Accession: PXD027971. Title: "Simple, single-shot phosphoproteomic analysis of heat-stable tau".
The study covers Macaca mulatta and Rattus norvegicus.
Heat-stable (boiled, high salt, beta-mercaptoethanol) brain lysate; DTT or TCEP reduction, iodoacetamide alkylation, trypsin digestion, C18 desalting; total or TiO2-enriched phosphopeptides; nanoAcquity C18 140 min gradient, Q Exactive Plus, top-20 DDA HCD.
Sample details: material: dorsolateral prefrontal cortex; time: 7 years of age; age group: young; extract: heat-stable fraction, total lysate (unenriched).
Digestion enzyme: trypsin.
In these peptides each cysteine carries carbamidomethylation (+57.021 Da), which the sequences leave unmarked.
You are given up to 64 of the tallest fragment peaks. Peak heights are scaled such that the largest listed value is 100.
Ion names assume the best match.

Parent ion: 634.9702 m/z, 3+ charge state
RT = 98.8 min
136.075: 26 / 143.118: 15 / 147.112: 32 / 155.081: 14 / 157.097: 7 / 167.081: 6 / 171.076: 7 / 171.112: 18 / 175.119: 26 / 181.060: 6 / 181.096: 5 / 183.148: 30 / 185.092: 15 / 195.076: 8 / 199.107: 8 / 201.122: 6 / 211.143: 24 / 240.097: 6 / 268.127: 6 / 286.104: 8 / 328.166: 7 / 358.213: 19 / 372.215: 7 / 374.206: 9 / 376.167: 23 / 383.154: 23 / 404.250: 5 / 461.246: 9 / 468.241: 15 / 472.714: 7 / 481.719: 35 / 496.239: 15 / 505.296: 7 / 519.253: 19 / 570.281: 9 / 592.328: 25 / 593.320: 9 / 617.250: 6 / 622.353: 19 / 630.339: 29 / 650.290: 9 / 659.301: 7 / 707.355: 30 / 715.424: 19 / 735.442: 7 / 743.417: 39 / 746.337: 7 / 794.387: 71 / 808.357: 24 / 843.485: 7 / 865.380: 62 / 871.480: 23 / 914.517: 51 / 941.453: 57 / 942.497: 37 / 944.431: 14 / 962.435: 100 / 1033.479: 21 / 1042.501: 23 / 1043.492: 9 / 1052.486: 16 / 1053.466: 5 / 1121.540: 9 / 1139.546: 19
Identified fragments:
147.11 → y1 +K
404.25 → y4 +SAV
505.30 → y5 +T
592.33 → y6 +S
707.36 → y7 +D
794.39 → y8 +S
941.45 → y9 +F
1042.50 → y10 +T
1139.55 → y11 +P
570.28 → y11++
962.44 → b9
1121.54 → y11-H2O
286.10 → b3-H2O
383.15 → b4-H2O
496.24 → b5-H2O
659.30 → b6-H2O
746.34 → b7-H2O
944.43 → b9-H2O
374.21 → PLY internal
136.08 → imm. Y
Proposed peptide: ESSPLYSPTFSDSTSAVK, probability 0.99
Modified residues: none; Theoretical neutral mass: 1901.8895 Da; Backbone bonds with an ion: 9 of 17; Measured neutral mass: 1901.889 Da; Order taken from the database: E1-S7, S15-V17
Further peaks fit a co-eluting peptide: TARPFGIQAPGGTSQMER, 3+, precursor 635.32. Ions: y1 175.12, y5 650.29, b7 743.42, y7 808.36, y8 865.38, b8 871.48